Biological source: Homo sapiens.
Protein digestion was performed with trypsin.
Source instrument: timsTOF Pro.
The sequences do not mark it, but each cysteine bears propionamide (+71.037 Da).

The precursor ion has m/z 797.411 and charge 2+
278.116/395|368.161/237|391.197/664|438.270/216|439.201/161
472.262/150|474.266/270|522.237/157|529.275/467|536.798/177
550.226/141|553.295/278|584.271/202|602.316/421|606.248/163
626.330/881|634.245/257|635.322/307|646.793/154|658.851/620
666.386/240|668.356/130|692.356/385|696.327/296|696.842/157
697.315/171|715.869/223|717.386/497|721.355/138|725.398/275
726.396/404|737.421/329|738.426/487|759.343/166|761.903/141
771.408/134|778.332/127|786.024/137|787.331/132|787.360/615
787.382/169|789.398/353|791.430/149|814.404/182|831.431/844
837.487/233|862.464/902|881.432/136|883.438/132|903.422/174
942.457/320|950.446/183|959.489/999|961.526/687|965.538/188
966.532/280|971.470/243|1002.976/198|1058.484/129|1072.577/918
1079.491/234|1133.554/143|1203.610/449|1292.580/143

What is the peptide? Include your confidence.
YNLMIQNKDDLAR
Assignment confidence: 99%
Alternatives: n/a

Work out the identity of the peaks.
474.27 y4
717.39 y6
831.43 y7
959.49 y8
1072.58 y9
536.80 y9++
1203.61 y10
602.32 y10++
658.85 y11++
715.87 y12++
278.12 b2
391.20 b3
522.24 b4
635.32 b5
814.40 y7-NH3
942.46 y8-NH3

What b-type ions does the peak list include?
b2, b3, b4 and b5.

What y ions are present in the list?
y4, y6, y7, y8, y9, y10, y11 and y12.

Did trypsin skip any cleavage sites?
1 found, after K8.

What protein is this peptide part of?
Succinate-semialdehyde dehydrogenase, mitochondrial (ALDH5A1, P51649), residues 128 to 140.